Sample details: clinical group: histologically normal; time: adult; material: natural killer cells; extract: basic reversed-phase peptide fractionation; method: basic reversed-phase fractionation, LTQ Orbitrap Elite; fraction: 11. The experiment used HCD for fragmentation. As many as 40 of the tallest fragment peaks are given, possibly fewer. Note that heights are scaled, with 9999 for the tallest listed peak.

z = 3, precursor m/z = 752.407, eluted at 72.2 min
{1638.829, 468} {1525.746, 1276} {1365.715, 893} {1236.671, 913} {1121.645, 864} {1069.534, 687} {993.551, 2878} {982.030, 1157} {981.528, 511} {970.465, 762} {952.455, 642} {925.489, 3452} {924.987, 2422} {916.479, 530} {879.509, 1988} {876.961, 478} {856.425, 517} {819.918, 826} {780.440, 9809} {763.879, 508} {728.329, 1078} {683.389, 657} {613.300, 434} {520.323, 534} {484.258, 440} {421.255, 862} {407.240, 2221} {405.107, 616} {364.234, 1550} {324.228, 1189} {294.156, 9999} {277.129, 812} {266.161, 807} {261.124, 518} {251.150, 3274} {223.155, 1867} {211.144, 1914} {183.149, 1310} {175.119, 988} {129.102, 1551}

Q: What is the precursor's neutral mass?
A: From (m/z − 1.00728) × 3 we get 2254.199 Da.

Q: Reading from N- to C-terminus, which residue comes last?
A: R, arginine.

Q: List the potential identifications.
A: (carb)-LHLPLLC(cam)EDKNVPYVFVR
Probability correct: 0.99

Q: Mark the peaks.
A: 129.102 is a1 | 175.119 is y1 | 183.149 is int(LP-28) | 211.144 is int(LP) | 223.155 is int(HL-28) | 251.150 is int(HL) | 261.124 is int(PY) | 266.161 is a2 | 294.156 is b2 | 324.228 is int(LPL) | 405.107 is int(C(cam)ED) | 407.240 is b3 | 421.255 is y3 | 484.258 is int(PLLC(cam)) | 520.323 is y4 | 613.300 is int(PLLC(cam)E) | 683.389 is y5 | 728.329 is int(PLLC(cam)ED) | 780.440 is y6 | 819.918 is y13^2 | 879.509 is y7 | 916.479 is y15-17^2 | 924.987 is y15^2 | 925.489 is y15^2 isotope | 981.528 is y16^2 | 982.030 is y16^2 isotope | 993.551 is y8 | 1121.645 is y9 | 1236.671 is y10 | 1365.715 is y11 | 1525.746 is y12 | 1638.829 is y13

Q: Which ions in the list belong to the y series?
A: y1, y3, y4, y5, y6, y7, y8, y9, y10, y11, y12, y13, y15 and y16.

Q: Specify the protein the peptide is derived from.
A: NHP2-like protein 1 (SNU13, P55769), residues 67 to 84.